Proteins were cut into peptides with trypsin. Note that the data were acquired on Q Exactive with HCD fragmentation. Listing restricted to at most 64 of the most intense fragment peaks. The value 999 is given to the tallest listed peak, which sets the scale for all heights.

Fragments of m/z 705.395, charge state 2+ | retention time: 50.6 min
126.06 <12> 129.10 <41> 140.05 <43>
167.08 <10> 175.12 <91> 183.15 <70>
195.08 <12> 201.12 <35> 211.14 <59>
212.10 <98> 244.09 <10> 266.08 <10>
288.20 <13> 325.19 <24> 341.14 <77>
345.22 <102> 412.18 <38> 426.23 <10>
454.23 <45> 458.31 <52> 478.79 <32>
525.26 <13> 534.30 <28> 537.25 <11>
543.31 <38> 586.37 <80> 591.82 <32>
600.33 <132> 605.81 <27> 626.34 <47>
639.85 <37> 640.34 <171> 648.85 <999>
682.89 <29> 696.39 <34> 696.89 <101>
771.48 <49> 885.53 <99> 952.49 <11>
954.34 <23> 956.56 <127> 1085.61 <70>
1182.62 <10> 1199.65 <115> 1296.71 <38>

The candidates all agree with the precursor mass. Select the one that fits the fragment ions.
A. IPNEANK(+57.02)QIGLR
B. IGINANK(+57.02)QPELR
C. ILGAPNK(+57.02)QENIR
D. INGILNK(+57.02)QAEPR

Option A, IPNEANK(+57.02)QIGLR. Counting the matched b and y ions gives 20 for A, 4 for B, 4 for C and 3 for D.

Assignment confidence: good, 90%
Peak labels: 175.12 (y1), 288.20 (y2), 345.22 (y3), 458.31 (y4), 586.37 (y5), 771.48 (y6), 885.53 (y7), 956.56 (y8), 478.79 (y8++), 1085.61 (y9), 543.31 (y9++), 1199.65 (y10), 600.33 (y10++), 1296.71 (y11), 648.85 (y11++), 211.14 (b2), 325.19 (b3), 454.23 (b4), 525.26 (b5), 952.49 (b8), 534.30 (y9-H2O++), 1182.62 (y10-NH3), 591.82 (y10-NH3++), 639.85 (y11-H2O++), 640.34 (y11-NH3++), 183.15 (a2), 426.23 (a4), 696.39 (prec-H2O++), 696.89 (prec-NH3++), 212.10 (internal PN), 244.09 (internal NE), 341.14 (internal PNE), 412.18 (internal PNEA)